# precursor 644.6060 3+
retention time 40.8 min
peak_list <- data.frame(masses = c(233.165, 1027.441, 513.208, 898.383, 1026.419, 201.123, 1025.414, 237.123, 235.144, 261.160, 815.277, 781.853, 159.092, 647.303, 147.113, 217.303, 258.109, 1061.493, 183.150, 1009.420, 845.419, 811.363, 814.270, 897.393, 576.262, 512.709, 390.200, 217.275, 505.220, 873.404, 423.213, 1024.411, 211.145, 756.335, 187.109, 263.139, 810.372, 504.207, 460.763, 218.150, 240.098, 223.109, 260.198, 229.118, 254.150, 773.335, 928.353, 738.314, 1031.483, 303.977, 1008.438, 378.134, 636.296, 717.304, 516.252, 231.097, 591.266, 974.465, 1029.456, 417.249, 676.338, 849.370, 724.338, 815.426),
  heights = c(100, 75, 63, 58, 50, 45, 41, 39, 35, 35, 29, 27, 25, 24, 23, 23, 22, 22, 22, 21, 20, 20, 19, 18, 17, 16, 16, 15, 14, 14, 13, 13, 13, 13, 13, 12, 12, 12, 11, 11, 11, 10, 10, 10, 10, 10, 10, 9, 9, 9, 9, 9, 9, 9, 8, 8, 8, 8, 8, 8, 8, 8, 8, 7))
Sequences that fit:
1. TEM(ox)IQETGQC(cam)FDEEAK [strong, 90%]
Calculated monoisotopic mass: 1930.7925 Da
Bonds covered: 7 of 15
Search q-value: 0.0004
Protein: A-kinase anchoring protein 12 (AKAP12, A0A3Q1MSB2)
Protein positions: 1226-1241
Neutral mass: 1930.796 Da
Order not shown by the fragments: T1-E2, I4-T7, Q9-F11, D12-E14
Interpreted peaks:
1026.42  y(8)
201.12  y(2)-NH3
147.11  y(1)
218.15  y(2)
378.13  b(3)
231.10  b(2)
591.27  y(5)
849.37  b(7)
Another precursor seems to contribute: FLESYAADNEK/2 at m/z 643.80, with b(2) 261.16, b(3) 390.20, y(5) 576.26, y(6) 647.30, y(8) 897.39

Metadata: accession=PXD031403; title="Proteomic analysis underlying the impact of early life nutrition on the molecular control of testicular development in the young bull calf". Species: Bos taurus. The sample: material: testes parenchyma. The protease here was trypsin. The mass spectrometer used was Q Exactive, with HCD as the fragmentation method.